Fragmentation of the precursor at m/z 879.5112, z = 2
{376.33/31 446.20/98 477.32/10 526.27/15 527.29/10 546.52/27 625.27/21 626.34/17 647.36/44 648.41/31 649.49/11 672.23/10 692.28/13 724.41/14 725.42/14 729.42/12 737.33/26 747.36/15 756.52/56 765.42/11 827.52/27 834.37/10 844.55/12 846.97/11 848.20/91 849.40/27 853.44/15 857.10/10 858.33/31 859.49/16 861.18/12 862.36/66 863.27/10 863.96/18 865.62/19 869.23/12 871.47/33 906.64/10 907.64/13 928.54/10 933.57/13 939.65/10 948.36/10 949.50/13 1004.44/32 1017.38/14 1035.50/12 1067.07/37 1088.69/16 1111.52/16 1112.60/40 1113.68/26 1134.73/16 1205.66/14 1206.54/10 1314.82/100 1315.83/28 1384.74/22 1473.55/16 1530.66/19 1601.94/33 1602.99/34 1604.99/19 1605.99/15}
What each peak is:
y1 +K[TMT6plex]: 376.33
y2 +T: 477.32
y3 +K[Acetyl]: 647.36
y6 +SGD: 906.64
b5: 625.27
b6 +V: 724.41
b8 +QS: 939.65
b10 +GD: 1111.52
b7-H2O: 834.37
a4: 526.27
parent-NH3(2+): 871.47
Likeliest peptide: [TMT6plex]-GPGLAVQSGDK[Acetyl]TK[TMT6plex] 90%
Calculated mass: 1757.0089 Da | Mass error: -0.6 ppm | Explained intensity: 14% | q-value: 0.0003 | Protein match: RNA-binding protein 14 (RBM14, Q96PK6) | Residues: 154-166 | Measured neutral mass: 1757.008 Da | Order taken from the database: G1-A5, G9-D10

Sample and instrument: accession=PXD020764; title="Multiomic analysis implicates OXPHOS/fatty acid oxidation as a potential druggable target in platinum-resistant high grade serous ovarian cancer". The sample material stems from Homo sapiens. Sample conditions: material: cells; health: high grade serous ovarian cancer; extract: acetyl-lysine peptide enrichment (acetylome); multiplexed conditions: cell line pairs (platinum-sensitive and resistant), carboplatin 8 h, 24 h or vehicle, plus bridge channel. The proteins underwent trypsin digestion. The instrument was Orbitrap Fusion, and the fragmentation method was CID. Fragment masses are of low resolution, good to about 0.5 m/z.